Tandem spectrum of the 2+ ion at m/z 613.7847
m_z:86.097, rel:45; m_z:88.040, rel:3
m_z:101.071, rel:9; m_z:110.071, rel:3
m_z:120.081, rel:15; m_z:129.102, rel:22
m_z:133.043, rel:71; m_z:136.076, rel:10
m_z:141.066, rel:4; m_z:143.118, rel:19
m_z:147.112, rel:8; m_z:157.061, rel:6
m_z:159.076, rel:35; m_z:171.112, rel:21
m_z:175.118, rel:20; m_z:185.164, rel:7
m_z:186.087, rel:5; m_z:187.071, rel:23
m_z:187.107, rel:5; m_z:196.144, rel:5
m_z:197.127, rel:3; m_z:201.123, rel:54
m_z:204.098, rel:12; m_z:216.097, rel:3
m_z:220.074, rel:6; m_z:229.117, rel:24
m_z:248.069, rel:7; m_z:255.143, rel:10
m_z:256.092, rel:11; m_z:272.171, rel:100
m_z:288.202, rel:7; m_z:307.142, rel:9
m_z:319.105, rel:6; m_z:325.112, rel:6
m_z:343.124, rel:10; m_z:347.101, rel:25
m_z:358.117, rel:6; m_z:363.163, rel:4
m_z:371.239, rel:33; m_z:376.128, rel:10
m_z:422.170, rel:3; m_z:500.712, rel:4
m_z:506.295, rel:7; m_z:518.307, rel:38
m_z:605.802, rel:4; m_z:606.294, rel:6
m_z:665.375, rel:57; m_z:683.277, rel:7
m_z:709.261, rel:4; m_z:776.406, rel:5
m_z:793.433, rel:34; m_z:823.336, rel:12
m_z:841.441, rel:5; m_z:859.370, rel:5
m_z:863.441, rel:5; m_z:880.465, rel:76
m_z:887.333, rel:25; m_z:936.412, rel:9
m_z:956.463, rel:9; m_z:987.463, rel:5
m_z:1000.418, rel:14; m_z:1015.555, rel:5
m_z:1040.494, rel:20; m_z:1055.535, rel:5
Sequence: DAC(cam)SQFFVPR (99%)
Mods: carbamidomethylation on C3 | Error: -0.1 ppm | Explained intensity: 60% | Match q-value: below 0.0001 | Species: Nasonia vitripennis
Peak assignments: 88.040 a1; 101.071 imm(Q); 120.081 imm(F); 133.043 imm(C(cam)); 159.076 a2; 175.118 y1; 187.071 b2; 197.127 int VP; 216.097 int SQ; 220.074 int C(cam)S-28; 248.069 int C(cam)S; 255.143 y2-17; 272.171 y2; 319.105 a3; 347.101 b3; 358.117 int C(cam)SQ-18; 363.163 int SQF; 371.239 y3; 376.128 int C(cam)SQ; 518.307 y4; 665.375 y5; 709.261 b6; 776.406 y6-17; 793.433 y6; 863.441 y7-17; 880.465 y7; 1040.494 y8
Further peaks fit a co-eluting peptide: DILGM(ox)NFDC(cam)K (2+), giving 147.112 y1; 229.117 b2; 307.142 y2; 422.170 y3; 683.277 y5; 887.333 y7; 1000.418 y8

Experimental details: Sample species: Nasonia vitripennis. Cleavage enzyme: trypsin. Acquired on Q Exactive HF.